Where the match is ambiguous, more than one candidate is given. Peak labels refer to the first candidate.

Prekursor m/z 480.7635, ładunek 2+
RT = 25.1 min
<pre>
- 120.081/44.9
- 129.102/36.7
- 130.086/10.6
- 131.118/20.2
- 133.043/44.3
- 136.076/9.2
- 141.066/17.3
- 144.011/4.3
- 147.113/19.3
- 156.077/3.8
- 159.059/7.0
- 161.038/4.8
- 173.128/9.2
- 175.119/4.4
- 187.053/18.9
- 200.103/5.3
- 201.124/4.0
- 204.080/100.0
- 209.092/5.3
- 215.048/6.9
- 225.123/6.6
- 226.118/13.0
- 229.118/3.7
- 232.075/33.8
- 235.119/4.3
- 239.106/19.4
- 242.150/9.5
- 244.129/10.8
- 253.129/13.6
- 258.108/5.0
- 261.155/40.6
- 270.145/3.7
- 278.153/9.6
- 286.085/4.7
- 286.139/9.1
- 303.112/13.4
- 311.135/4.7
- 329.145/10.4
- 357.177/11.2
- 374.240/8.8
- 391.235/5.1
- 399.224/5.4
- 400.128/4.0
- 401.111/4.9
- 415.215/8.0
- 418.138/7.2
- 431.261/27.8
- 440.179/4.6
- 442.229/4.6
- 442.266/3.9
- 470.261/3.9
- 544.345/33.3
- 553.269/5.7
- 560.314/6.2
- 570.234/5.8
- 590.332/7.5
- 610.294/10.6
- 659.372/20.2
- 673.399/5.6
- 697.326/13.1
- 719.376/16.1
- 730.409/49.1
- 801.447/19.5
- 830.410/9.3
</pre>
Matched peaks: 147.113 (y1), 278.153 (y2), 391.235 (y3), 590.332 (y5), 719.376 (y6), 242.150 (b2), 442.229 (b4), 129.102 (y1-H2O), 130.086 (y1-NH3), 830.410 (y7-NH3), 415.215 (y7-H2O 2+), 225.123 (b2-NH3)
Possible sequences:
#1 LQEAQIMK (good, 90%)
Modified residues: none
Molecular formula: C41H73N11O13S
Precursor error: +1.5 ppm
Matched intensity: 16%
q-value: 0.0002
From protein: Tyrosine-protein kinase Yes (YES1, P07947)
Measured neutral mass: 959.512 Da
Termini: one end was not made by the enzyme
Order not shown by the fragments: L1-Q2

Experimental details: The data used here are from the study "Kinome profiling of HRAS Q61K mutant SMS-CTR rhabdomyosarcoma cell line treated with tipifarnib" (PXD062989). The biological source of the sample is Homo sapiens. Experimental condition: strain: SMS-CTR; material: rhabdomyosarcoma cell line; genotype: HRAS Q61K mutant; extract: multiplexed kinase inhibitor bead enrichment. The peptides result from digestion with trypsin. Acquired on Q Exactive HF with HCD.